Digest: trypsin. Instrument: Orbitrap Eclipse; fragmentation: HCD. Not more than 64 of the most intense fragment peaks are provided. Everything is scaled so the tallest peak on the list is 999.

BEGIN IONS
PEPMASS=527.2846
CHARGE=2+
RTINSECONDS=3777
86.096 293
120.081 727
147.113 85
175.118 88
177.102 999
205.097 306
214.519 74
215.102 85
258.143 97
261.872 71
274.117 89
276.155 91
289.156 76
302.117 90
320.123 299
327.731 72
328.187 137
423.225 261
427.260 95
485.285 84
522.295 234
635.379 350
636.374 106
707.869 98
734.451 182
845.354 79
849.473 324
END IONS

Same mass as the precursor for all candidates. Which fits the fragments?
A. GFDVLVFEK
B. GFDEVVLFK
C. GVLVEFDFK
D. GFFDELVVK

A
Tally of matched b and y ions: 9 for A, 5 for B, 1 for C and 3 for D.

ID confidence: 99%
Identified fragments:
86.096 L/I immonium
120.081 F immonium
147.113 y1
177.102 a2
205.097 b2
215.102 int DV
258.143 y2-H2O
276.155 y2
302.117 b3-H2O
320.123 b3
328.187 int DVL
423.225 y3
522.295 y4
635.379 y5
734.451 y6
849.473 y7